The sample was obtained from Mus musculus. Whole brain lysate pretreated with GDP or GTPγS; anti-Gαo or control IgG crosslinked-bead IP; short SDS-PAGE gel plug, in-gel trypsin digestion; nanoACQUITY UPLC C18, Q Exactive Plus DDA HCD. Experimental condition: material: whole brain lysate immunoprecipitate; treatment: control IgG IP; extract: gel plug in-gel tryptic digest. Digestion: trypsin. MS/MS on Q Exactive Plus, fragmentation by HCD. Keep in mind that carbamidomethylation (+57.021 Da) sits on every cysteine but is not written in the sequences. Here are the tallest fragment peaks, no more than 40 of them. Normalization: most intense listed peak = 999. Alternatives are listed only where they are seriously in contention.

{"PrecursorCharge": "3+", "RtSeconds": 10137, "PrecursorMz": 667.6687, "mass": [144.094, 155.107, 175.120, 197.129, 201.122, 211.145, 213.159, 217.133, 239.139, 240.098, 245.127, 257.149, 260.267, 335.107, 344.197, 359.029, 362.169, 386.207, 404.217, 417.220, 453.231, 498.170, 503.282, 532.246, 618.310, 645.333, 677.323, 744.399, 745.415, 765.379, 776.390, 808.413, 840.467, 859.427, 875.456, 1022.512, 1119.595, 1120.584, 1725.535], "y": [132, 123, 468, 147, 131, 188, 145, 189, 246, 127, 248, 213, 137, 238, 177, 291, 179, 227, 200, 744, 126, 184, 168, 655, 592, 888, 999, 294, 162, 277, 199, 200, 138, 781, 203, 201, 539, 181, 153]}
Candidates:
1) [Acetyl]-LTFVDFLTYDVLDQNR	fairly confident, 90%
Elemental formula: C92H137N21O29 | Monoisotopic mass: 1999.9891 Da | Error: -2.4 ppm | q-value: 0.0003 | From protein: Glutathione S-transferase Mu 5 (Gstm5, P48774) | Protein positions: 156-171 | Neutral mass: 1999.984 Da
What each peak is:
645.33	y5
859.43	y7
417.22	y3
532.25	y4
618.31	b5
175.12	y1
744.40	y6
765.38	b6
239.14	b2-18
386.21	b3-18
257.15	b2
404.22	b3
362.17	int FVD
503.28	b4
213.16	int VL